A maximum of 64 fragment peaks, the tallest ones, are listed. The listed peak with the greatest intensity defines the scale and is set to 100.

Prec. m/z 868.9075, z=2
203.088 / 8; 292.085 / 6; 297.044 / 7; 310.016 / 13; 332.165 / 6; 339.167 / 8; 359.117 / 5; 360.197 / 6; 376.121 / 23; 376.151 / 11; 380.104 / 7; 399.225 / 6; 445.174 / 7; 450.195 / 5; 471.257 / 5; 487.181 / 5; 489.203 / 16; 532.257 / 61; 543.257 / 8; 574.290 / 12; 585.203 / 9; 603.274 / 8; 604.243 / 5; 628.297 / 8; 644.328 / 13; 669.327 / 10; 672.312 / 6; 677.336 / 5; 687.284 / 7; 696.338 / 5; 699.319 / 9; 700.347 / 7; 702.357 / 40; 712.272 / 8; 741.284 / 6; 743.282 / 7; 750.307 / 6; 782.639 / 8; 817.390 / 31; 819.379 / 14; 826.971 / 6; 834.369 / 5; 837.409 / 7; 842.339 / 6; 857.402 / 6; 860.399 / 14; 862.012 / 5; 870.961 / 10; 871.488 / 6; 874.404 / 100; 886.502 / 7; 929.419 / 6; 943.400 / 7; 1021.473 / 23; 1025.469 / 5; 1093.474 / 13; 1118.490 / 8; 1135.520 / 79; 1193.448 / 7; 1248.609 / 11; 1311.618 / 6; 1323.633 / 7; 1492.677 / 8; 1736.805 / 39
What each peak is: {"332.165": "a3", "376.121": "internal-MDE", "489.203": "b4", "532.257": "y4", "702.357": "y6", "817.390": "y7", "860.399": "precursor-NH3^2", "874.404": "y8", "1021.473": "y9", "1118.490": "y10-NH3", "1135.520": "y10", "1248.609": "y11", "1492.677": "y13", "1736.805": "precursor"}
Best match: IMDEINFGN[Deamidated]GLPEMR
How sure: 99%
Mods: deamidation on N9
Theoretical neutral mass: 1735.7909 Da
Mass error: +5.5 ppm
Intensity explained: 55%
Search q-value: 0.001
Source protein: Methyltransferase (CHLRE_12g500500v5, A0A2K3D3B1)
Location: 270-284
Taxon: Chlamydomonas reinhardtii
Residues the ladder does not order: I1-M2, D3-E4, G10-L11, P12-R15

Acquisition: Sample origin: Chlamydomonas reinhardtii. Proteins were proteolysed with trypsin. MS/MS acquired on Q Exactive.